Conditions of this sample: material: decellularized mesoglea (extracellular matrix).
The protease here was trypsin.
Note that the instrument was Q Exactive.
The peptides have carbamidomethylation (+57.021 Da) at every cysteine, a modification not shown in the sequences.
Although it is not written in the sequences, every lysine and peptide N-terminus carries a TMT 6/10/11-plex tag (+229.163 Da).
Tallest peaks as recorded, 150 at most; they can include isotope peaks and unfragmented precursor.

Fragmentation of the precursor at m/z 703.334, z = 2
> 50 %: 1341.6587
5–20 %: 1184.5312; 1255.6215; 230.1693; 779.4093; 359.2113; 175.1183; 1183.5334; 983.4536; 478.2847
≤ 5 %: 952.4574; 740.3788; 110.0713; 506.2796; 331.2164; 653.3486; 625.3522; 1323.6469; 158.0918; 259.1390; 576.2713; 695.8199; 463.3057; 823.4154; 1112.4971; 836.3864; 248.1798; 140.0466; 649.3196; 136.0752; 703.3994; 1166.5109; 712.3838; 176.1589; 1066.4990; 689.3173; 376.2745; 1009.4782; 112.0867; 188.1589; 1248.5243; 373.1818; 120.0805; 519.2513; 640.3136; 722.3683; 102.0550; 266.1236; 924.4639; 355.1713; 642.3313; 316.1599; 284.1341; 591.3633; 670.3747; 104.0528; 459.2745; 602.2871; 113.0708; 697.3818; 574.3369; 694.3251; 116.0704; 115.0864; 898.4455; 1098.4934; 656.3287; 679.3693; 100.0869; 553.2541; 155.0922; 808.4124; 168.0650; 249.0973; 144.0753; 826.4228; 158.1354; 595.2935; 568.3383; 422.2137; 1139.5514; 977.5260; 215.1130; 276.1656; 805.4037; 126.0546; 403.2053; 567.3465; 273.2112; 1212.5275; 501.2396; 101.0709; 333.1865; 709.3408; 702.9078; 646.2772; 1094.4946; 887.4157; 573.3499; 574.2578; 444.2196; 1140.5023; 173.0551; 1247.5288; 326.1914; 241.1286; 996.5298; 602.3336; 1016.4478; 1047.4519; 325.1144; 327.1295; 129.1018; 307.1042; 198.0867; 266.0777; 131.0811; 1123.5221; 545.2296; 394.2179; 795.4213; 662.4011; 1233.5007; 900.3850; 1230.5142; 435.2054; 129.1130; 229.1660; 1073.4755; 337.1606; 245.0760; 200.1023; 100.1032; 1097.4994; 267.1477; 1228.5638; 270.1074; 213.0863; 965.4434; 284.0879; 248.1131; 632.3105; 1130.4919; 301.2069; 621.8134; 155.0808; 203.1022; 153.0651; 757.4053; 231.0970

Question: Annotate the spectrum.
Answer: y1 +R = 175.1183 | y2 +T = 276.1656 | y3 +G = 333.1865 | y5 +EG = 519.2513 | y8 +FSM(+15.99) = 900.3850 | y9 +F = 1047.4519 | b1 +E = 359.2113 | b2 +F = 506.2796 | b3 +F = 653.3486 | b4 +S = 740.3788 | b5 +M(+15.99) = 887.4157 | b6 +E = 1016.4478 | b7 +G = 1073.4755 | b8 +G = 1130.4919 | y1-17 = 158.0918 | y2-17 = 259.1390 | y3-17 = 316.1599 | y4-17 = 373.1818 | y5-18 = 501.2396 | y6-64 = 602.2871 | y7-64 = 689.3173 | y8-64 = 836.3864 | y9-64 = 983.4536 | b4-18 = 722.3683 | b5-64 = 823.4154 | b6-64 = 952.4574 | b7-64 = 1009.4782 | b8-64 = 1066.4990 | b8-18 = 1112.4971 | a1 = 331.2164 | a2 = 478.2847 | a3 = 625.3522 | a4 = 712.3838 | prec-18^2 = 694.3251 | imm E = 102.0550 | imm M = 104.0528 | imm R-17 = 112.0867 | imm F = 120.0805 | imm R = 129.1130 | whole tag = 230.1693

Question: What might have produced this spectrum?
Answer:
1. EFFSM(+15.99)EGGTR: 99%

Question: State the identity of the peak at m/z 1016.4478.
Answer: m/z 1016.4478 = b6; the first 6 residues (EFFSME), charge 1+.

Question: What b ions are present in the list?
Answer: b1, b2, b3, b4, b5, b6, b7 and b8.

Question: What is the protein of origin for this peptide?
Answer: Uncharacterized protein (NEMVEDRAFT_v1g207295, A7S5X4), residues 605 to 614.